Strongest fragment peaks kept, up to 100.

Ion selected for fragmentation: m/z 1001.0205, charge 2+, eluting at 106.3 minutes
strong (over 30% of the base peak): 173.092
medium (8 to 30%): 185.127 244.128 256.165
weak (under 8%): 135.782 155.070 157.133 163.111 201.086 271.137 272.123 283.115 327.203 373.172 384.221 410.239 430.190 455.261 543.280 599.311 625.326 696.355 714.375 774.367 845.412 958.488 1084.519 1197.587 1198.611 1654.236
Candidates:
1. ALAAGASTAMLGSLLAGTAEAPG, confident, 99%
Modifications: none; Error: +0.8 ppm; Explained intensity: 84%; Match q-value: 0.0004
Assigned peaks: 173.092 y(2), 244.128 y(3), 185.127 b(2), 256.165 b(3), 455.261 b(6), 201.086 internal-AE, 272.123 internal-AEA, 696.355 b(9)-H2O, 714.375 b(9), 157.133 a(2), 958.488 b(11), 625.326 b(8)-H2O, 327.203 b(4), 373.172 y(4), 845.412 b(10), 384.221 b(5), 271.137 internal-AAGA

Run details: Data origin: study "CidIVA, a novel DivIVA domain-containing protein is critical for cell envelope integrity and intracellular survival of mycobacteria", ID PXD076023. The study examines the function of DivIVA-domain proteins of Mycobacterium smegmatis, here the interaction partners of Msm5083 in lipid biogenesis. Anti-FLAG immunoprecipitates from a strain expressing 3XFLAG-tagged Msm5083 and from a control strain carrying the empty 3XFLAG vector, both grown 12 h, were compared in four biological replicates each. Sample conditions: organism: Mycobacterium smegmatis; material: cell lysate immunoprecipitate; treatment: anti-FLAG pull-down; time: 12 h growth. Proteolysis was carried out with trypsin. Spectra from orbitrap, fragmentation method HCD.